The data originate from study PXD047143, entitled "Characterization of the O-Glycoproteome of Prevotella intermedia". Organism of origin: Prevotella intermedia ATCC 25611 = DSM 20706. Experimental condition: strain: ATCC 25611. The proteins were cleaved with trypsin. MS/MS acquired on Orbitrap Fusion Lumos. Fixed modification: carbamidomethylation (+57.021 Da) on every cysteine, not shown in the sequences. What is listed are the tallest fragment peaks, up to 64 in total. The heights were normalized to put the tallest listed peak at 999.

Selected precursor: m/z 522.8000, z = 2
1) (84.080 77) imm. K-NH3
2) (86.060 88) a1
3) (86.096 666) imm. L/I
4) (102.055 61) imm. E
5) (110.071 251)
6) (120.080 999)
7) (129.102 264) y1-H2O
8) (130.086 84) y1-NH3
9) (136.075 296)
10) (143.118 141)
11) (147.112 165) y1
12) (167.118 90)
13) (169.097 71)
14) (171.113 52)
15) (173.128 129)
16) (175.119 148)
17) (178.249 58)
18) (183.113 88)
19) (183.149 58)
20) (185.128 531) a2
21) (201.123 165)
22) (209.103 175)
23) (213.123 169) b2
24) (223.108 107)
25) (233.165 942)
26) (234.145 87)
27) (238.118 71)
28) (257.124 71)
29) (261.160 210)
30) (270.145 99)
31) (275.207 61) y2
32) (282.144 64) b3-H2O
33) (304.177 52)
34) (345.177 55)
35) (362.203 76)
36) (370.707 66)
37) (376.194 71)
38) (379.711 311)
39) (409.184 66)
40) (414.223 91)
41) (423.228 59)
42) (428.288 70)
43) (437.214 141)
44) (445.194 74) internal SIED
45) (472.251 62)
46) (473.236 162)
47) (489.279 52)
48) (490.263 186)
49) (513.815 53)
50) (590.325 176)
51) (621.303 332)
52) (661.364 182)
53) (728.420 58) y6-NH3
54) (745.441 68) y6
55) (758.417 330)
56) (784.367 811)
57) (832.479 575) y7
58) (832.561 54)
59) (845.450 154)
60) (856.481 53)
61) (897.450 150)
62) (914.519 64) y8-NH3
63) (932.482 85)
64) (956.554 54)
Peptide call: [Acetyl]-AVSIEDIKK
Probability correct: 98%
PTMs: acetylation on the N-terminus
Error: -0.8 ppm
Cleavages seen: 4 of 8
Protein match: Elongation factor Ts (tsf, A0AAD1BI84)
Protein positions: 8-16
Protein's organism: Prevotella intermedia
Apparently also in the isolation window: LSSPATLNSR (2+), giving y1 = 175.119 | b2 = 201.123 | y3 = 376.194 | y4 = 489.279 | y5 = 590.325 | y6 = 661.364 | y7 = 758.417 | y8 = 845.450 | y9 = 932.482